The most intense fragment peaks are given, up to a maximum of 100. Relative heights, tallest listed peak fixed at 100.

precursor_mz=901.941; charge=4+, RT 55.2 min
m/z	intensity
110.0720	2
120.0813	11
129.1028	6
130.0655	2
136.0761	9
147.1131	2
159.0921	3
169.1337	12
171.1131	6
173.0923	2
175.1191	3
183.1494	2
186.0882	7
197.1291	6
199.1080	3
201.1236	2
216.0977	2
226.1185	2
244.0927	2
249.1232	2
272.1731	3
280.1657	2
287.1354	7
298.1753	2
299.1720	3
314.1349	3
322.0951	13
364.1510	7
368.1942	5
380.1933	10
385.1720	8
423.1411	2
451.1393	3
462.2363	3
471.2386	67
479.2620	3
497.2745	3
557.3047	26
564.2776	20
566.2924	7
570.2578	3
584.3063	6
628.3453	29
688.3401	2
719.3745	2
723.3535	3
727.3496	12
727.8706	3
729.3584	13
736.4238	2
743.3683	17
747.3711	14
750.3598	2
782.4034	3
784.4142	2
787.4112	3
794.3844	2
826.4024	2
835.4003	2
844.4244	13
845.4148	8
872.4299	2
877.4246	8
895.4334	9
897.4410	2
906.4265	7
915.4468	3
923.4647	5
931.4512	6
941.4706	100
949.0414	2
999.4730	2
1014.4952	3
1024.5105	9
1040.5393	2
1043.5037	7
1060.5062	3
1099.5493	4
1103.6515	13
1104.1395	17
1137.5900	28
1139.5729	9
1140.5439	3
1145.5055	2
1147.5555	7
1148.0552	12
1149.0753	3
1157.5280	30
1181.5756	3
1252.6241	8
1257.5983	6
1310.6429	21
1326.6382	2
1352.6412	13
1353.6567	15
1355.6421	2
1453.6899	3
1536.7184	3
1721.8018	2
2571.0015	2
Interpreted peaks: 120.0813 Imm-F, 136.0761 Imm-Y, 159.0921 Imm-W, 169.1337 internal PV-CO, 171.1131 internal TP-CO, 173.0923 internal AT, 175.1191 y1, 186.0882 b3, 197.1291 internal PV, 199.1080 internal TP, 201.1236 internal LS, 226.1185 internal PQ, 249.1232 internal TF, 272.1731 y2, 280.1657 internal PLS-H2O, 287.1354 b4, 298.1753 internal PLS, 314.1349 internal PTD, 364.1510 internal TFD, 380.1933 internal PGPQ, 385.1720 internal PTDA, 462.2363 y9-H2O^2, 471.2386 y9^2, 479.2620 b6-H2O, 497.2745 b6, 557.3047 y5, 564.2776 internal PSPGPQ, 566.2924 b7-H2O, 584.3063 b7, 628.3453 y6, 719.3745 a8, 729.3584 b8-H2O, 743.3683 y7, 747.3711 b8, 826.4024 b9-H2O, 844.4244 b9, 897.4410 parent-NH3^4, 923.4647 y9-H2O, 931.4512 b10, 941.4706 y9, 1040.5393 y10, 1137.5900 y11, 1147.5555 y22^2, 1148.0552 y22^2 isotope, 1252.6241 y12, 1310.6429 b14
Proposed peptide: GGATPLSYPSPGPQPPGPSWTATFDPVPTDAPTSPR picked at isotope +1
Confidence in the match: fairly confident, 90%
Molecular formula: C163H239N41O52 | Calculated monoisotopic mass: 3602.7318 Da | Intensity explained: 65% | Bond coverage: 17 of 35 | From protein: Serine/threonine-protein phosphatase 6 regulatory subunit 1 (PPP6R1, Q9UPN7) | Residues: 693-728 | Protein's organism: Homo sapiens | Observed mass: 3603.735 Da (M+1 peak) | Residues the ladder does not order: G1-A3, P5-L6, P11-Q14, P15-F24, P28-T29, P32-S34

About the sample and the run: Sample organism: Homo sapiens. For digestion, trypsin was used. The technique used to fragment the peptides was HCD.